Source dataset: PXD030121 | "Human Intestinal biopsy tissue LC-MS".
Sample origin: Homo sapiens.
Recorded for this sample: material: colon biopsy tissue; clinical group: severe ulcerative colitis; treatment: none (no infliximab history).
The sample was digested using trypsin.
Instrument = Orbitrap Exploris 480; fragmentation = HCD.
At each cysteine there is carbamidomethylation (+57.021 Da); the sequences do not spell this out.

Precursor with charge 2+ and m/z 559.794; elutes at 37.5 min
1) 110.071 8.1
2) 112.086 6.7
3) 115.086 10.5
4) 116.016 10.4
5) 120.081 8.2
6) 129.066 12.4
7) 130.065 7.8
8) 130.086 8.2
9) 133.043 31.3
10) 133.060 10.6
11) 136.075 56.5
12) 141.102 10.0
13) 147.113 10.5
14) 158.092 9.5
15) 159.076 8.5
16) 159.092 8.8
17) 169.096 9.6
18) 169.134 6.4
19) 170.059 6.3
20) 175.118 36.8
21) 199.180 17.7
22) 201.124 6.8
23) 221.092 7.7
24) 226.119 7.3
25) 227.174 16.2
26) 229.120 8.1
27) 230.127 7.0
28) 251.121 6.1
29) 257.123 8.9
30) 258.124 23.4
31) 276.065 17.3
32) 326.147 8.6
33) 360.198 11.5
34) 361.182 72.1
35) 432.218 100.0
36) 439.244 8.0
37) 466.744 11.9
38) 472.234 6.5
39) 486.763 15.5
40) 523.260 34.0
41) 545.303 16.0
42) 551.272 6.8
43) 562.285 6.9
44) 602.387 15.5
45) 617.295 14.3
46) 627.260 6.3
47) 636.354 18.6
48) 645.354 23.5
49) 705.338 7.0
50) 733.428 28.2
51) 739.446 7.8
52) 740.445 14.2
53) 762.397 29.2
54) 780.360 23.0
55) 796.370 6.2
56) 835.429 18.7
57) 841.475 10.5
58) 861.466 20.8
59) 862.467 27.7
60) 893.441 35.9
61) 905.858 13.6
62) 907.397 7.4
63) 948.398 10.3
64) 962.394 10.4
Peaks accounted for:
* 147.113 = y1
* 602.387 = y6
* 733.428 = y7
* 862.467 = y8
* 129.066 = b2
* 257.123 = b3
* 130.086 = y1-17
* 486.763 = y9-18^2+
Likeliest peptide: AGQEMSLAALK, 90%
Explained intensity: 12%
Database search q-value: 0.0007
Organism: Homo sapiens
Measured neutral mass: 1117.573 Da
Stretches of unproven order: A1-G2, S6-L10